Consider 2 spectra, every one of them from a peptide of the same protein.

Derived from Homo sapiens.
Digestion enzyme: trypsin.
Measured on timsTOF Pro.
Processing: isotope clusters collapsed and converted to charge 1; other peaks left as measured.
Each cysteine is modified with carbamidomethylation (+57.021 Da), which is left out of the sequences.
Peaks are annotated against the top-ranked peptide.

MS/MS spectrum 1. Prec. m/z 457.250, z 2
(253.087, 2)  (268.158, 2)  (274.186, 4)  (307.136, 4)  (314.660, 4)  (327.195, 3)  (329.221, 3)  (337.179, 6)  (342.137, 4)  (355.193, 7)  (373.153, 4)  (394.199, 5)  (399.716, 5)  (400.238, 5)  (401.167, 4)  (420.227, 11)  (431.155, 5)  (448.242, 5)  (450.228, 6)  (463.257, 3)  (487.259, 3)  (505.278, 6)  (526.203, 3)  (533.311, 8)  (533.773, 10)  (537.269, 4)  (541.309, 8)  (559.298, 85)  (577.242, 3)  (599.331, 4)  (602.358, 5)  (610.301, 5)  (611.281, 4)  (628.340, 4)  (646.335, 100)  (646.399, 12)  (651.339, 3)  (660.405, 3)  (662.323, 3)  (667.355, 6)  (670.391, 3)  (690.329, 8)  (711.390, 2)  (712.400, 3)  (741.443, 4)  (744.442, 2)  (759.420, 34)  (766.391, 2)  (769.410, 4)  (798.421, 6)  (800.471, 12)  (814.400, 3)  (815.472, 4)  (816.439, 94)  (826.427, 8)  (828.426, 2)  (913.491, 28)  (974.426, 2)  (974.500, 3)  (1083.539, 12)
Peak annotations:
274.186,y2
314.660,y6-H2O^2+
355.193,b4
373.153,internal-SPGM
399.716,y8-H2O^2+
448.242,precursor-H2O^2+
559.298,y5
646.335,y6
759.420,y7
798.421,y8-H2O
816.439,y8
913.491,precursor
Ranking:
1. PGLSPGMVR	0.99

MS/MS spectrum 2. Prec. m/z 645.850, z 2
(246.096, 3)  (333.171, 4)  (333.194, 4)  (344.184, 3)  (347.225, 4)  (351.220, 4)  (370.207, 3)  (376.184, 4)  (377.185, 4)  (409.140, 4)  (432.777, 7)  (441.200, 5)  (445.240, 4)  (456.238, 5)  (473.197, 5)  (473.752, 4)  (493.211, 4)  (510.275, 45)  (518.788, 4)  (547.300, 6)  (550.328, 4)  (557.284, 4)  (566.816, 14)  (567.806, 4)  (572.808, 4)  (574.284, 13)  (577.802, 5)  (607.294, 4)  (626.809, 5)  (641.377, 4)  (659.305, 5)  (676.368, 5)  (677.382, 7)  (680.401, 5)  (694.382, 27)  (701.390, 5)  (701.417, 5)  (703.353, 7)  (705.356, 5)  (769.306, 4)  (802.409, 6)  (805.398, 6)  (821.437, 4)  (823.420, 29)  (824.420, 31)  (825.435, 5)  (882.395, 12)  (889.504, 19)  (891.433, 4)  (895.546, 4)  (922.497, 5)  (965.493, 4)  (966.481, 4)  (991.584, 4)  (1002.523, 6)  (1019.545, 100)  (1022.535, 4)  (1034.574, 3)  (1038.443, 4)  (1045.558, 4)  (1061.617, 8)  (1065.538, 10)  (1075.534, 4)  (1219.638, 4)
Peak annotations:
333.171,y3
376.184,internal-VEF
510.275,y9^2+
547.300,y5
566.816,y10^2+
574.284,internal-PVEFT
676.368,y6-H2O
694.382,y6
805.398,y7-H2O
823.420,y7
824.420,y7 13C
922.497,y8
1002.523,y9-NH3
1019.545,y9
1219.638,y11
Ranking:
1. ASLPVEFTIDAK	0.99

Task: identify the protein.
Filamin-A (FLNA, P21333).